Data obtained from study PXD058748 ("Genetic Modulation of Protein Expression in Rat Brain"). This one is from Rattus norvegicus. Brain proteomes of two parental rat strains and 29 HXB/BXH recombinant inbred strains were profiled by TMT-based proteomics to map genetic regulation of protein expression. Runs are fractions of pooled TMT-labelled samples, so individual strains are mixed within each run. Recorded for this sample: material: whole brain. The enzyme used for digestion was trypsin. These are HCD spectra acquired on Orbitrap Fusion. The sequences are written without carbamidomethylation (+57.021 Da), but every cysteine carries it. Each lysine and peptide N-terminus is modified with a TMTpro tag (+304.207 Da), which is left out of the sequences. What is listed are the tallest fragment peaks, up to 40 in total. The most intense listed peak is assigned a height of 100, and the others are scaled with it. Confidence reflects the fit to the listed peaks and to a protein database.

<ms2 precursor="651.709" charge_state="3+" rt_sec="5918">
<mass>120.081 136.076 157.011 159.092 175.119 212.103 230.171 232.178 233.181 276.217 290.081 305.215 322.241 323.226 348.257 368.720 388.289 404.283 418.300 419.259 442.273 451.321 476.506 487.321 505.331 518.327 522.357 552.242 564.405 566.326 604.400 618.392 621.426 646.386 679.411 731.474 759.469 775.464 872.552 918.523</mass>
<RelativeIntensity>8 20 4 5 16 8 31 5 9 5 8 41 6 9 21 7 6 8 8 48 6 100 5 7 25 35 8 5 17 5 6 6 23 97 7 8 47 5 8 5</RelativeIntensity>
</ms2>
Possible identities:
- NVQLICEGNGLK 99%
Modifications: only the fixed ones
Share of listed intensity explained: 64%
Cleavages seen: 8 of 11
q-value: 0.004
Explained peaks: int(CE) at 290.081 | whole tag at 305.215 | b1 at 419.259 | y1 at 451.321 | b2 at 518.327 | y2 at 564.405 | y3-17 at 604.400 | a3 at 618.392 | y3 at 621.426 | b3 at 646.386 | a4 at 731.474 | b4 at 759.469 | y5-17 at 775.464 | b5 at 872.552